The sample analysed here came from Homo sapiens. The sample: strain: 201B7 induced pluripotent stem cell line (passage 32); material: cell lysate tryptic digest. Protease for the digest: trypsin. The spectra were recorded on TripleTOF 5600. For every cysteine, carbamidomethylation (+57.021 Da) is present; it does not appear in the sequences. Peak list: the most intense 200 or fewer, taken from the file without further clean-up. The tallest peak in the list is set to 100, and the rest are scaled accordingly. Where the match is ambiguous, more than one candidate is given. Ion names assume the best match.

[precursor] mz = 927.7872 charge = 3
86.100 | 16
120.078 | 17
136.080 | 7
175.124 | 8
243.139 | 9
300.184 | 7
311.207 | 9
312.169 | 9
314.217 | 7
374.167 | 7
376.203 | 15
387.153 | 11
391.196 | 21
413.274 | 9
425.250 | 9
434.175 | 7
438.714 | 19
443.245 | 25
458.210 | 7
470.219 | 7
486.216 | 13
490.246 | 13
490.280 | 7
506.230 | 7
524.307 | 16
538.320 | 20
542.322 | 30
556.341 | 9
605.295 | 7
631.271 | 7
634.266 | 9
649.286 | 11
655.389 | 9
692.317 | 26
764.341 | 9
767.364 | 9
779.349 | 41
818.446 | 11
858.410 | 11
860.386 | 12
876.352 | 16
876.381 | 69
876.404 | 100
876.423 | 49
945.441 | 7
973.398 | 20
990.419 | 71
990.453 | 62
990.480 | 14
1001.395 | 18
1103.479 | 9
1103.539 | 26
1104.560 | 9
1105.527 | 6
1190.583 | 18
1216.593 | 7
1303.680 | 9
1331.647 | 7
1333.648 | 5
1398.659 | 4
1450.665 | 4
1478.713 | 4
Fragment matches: 391.196 y3, 605.295 y5, 692.317 y6, 779.349 y7, 876.404 y8, 438.714 y8++, 990.453 y9, 1103.539 y10, 1216.593 y11, 1331.647 y12, 1478.713 y13, 413.274 b4, 542.322 b5, 1190.583 b10, 1303.680 b11, 374.167 y3-NH3, 858.410 y8-H2O, 524.307 b5-H2O, 387.153 internal PSSD, 486.216 internal NEEL, 120.078 Imm-F
Possible peptides:
  VSLLEIYNEELFDLLNPSSDVSER 0.99
Modifications: none
Molecular formula: C123H193N29O44
Theoretical neutral mass: 2780.3756 Da
Mass error: -12.9 ppm
Matched intensity: 45%
Protein's organism: Homo sapiens
Residues the ladder does not order: V1-L4, I6-E10, D20-V21, S22-R24